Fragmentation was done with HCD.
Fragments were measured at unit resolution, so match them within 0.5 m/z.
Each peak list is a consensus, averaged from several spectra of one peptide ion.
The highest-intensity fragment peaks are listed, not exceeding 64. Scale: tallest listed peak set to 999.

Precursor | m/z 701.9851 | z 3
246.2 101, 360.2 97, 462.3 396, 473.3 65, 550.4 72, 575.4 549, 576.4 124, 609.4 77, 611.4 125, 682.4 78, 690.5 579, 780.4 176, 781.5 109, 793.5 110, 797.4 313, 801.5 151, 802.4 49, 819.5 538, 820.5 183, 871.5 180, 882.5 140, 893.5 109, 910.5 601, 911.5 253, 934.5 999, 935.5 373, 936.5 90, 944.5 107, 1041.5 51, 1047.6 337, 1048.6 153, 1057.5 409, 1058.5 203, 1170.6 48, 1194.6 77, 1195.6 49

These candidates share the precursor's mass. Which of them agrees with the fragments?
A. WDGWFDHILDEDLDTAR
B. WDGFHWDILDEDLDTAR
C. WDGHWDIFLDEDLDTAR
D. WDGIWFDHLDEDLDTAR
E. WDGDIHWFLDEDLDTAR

The answer is WDGHWDIFLDEDLDTAR, option C.

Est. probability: 99%
Peak identities:
- y2, 246.2
- y4, 462.3
- y5, 575.4
- y5 M+1, 576.4
- b5, 682.4
- y6, 690.5
- b6-NH3, 780.4
- b6-NH3 M+1, 781.5
- b6, 797.4
- y7-H2O, 801.5
- y7, 819.5
- y7 M+1, 820.5
- a7, 882.5
- b7, 910.5
- b7 M+1, 911.5
- y8, 934.5
- y8 M+1, 935.5
- y9, 1047.6
- y9 M+1, 1048.6
- b8, 1057.5
- b8 M+1, 1058.5
- b9, 1170.6
- y10, 1194.6
- y10 M+1, 1195.6